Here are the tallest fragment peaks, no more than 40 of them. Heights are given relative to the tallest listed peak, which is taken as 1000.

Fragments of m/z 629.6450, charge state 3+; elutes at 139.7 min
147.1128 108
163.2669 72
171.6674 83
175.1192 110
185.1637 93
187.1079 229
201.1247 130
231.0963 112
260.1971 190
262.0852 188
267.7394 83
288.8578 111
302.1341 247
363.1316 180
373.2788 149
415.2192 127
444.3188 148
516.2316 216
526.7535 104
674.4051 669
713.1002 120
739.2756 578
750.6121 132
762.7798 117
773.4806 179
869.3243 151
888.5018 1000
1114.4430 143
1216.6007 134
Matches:
#1 M[Oxidation]NTFNDFIDVTEALIK, confident, 99%
PTMs: oxidation on M1
Formula: C84H131N19O28S
Precursor error: +0.0 ppm
Intensity explained: 73%
Bond coverage: 10 of 15
Protein: Oligopeptidase B (B9G79_03490, A0A1Z3N5E9)
Location: 519-534
Observed mass: 1885.913 Da
Peak identities: 147.1128 [y(1)], 260.1971 [y(2)], 373.2788 [y(3)], 444.3188 [y(4)], 674.4051 [y(6)], 773.4806 [y(7)], 888.5018 [y(8)], 262.0852 [b(2)], 363.1316 [b(3)], 739.2756 [b(6)], 1114.4430 [b(9)], 869.3243 [b(7)-NH3], 201.1247 [internal VT], 231.0963 [internal TE], 302.1341 [internal TEA], 415.2192 [internal TEAL]

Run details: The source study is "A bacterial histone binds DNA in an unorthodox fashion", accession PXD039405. The sample: organism: Bdellovibrio bacteriovorus; material: cells; extract: whole cell extract; method: Q Exactive, HCD, 120 min gradient. Digestion: trypsin. The spectra were recorded with HCD fragmentation.